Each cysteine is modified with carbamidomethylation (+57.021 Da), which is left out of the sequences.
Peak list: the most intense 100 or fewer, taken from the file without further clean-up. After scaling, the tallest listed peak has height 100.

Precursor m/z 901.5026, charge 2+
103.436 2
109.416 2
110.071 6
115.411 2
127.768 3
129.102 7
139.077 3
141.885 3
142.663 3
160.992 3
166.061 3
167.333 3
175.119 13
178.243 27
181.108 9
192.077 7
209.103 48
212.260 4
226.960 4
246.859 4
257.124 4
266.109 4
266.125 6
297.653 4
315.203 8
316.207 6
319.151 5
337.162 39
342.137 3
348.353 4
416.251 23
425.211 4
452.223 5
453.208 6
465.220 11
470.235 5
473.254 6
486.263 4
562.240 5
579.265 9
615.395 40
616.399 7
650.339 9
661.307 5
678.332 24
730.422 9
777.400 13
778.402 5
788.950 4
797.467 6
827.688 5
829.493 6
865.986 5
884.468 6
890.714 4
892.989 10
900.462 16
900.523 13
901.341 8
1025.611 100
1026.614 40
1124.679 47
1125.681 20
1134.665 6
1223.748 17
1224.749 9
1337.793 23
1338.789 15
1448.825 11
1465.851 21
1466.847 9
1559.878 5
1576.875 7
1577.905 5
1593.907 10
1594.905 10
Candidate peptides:
1. AHQQNVVPVVDQAIKR 99%
Modified residues: none | Chemical formula: C78H132N26O23 | Error: -2.9 ppm | Cleavages seen: 11 of 15 | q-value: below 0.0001 | Protein: tRNA N6-adenosine threonylcarbamoyltransferase (tsaD, A0A1P8JN49)
Annotated peaks:
ion	m/z
y9	1025.611
b2	209.103
y10	1124.679
y9 isotope	1026.614
y5	615.395
b3	337.162
b6	678.332
y12	1337.793
y13	1465.851
y10 isotope	1125.681
y11	1223.748
y12 isotope	1338.789
y1	175.119
b7	777.400
b4	465.220
y13-NH3	1448.825
y14	1593.907
parent-NH3++	892.989
y14 isotope	1594.905
y13 isotope	1466.847
a6	650.339
y6	730.422
y11 isotope	1224.749
b5	579.265
a2	181.108
y14-NH3	1576.875
y5 isotope	616.399
int(HQ)	266.125
immonium H	110.071
y7	829.493
b7 isotope	778.402
b3-H2O	319.151
int(QQNV)	470.235
b5-NH3	562.240
b6-NH3	661.307
y15++	865.986
y14-NH3++	788.950
int(QQ)	257.124

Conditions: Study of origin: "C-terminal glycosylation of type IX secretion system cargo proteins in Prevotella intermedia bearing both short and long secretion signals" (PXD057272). The origin of the sample is Prevotella intermedia ATCC 25611 = DSM 20706. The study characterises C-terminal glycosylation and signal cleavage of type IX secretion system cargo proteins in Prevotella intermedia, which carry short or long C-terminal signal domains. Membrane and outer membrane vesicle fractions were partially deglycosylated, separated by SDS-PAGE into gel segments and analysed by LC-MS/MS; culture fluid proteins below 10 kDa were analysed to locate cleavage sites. Recorded for this sample: strain: ATCC 25611; medium: brain-heart infusion and tryptic soy broth with hemin, vitamin K and cysteine; time: 24 h growth. Peptides were generated by digestion with trypsin. Acquisition was done on Orbitrap Fusion Lumos.